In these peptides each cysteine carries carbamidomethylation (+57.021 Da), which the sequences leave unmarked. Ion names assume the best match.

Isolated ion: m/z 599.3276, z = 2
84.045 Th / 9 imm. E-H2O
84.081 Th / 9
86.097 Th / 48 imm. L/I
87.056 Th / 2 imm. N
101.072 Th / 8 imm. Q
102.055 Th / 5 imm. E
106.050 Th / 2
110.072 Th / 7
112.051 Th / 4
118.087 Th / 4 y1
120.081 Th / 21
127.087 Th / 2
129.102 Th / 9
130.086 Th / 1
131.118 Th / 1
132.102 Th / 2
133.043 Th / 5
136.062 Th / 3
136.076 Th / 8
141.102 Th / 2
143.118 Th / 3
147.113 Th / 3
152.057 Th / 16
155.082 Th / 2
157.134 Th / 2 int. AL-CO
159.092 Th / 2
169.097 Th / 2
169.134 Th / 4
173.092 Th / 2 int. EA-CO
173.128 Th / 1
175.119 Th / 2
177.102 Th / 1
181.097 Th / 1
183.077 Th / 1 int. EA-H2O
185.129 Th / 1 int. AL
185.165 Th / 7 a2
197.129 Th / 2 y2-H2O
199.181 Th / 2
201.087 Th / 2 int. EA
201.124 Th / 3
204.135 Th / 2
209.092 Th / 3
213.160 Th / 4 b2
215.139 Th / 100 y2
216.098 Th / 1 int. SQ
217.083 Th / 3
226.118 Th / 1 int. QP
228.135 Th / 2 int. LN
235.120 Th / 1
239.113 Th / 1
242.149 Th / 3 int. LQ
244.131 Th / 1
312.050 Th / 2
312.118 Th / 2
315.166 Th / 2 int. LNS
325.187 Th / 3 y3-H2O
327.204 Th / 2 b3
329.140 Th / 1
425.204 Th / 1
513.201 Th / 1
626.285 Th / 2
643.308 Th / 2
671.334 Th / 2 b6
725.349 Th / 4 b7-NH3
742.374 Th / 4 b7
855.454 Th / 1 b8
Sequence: VLNSQEALQPV, probability 99%
Elemental formula: C52H88N14O18
Calculated monoisotopic mass: 1196.6401 Da
Share of listed intensity explained: 62%
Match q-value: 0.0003
From protein: Amine oxidase [flavin-containing] B (Maob, Q8BW75)
Protein positions: 371-381
Neutral mass: 1196.641 Da
Stretches of unproven order: V1-L2, S4-E6

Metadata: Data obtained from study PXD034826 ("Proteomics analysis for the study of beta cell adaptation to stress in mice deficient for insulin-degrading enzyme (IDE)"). Sample origin: Mus musculus. Experimental condition: strain: NOD; material: pancreatic islets. The digest was prepared with trypsin. Instrument used: timsTOF. Fragment peaks have been charge-reduced to 1+ wherever their charge could be determined.